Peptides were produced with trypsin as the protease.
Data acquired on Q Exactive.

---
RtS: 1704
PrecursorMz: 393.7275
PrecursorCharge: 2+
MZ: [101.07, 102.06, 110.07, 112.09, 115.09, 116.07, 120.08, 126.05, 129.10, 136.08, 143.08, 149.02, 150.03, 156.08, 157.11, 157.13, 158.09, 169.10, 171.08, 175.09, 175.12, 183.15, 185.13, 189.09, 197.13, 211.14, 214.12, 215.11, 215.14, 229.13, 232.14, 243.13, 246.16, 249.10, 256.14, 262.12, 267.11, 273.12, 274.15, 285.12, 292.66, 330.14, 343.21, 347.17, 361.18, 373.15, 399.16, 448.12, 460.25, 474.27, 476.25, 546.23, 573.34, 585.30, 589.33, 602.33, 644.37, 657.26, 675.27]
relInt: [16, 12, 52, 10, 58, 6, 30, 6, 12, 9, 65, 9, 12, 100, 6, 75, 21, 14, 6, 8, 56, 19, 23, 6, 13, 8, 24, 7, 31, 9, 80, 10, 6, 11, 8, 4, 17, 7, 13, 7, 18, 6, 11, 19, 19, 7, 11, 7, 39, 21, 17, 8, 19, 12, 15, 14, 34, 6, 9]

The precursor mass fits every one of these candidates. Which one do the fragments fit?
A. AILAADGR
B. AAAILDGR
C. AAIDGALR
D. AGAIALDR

Answer: B (AAAILDGR).

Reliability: near certain
Peak annotations:
- Imm-R-NH3, 112.09
- a(2), 115.09
- b(2), 143.08
- y(1)-H2O, 157.11
- y(1)-NH3, 158.09
- y(1), 175.12
- b(3), 214.12
- y(2)-NH3, 215.11
- y(2), 232.14
- y(3)-NH3, 330.14
- y(3), 347.17
- y(4), 460.25
- y(5), 573.34
- y(6), 644.37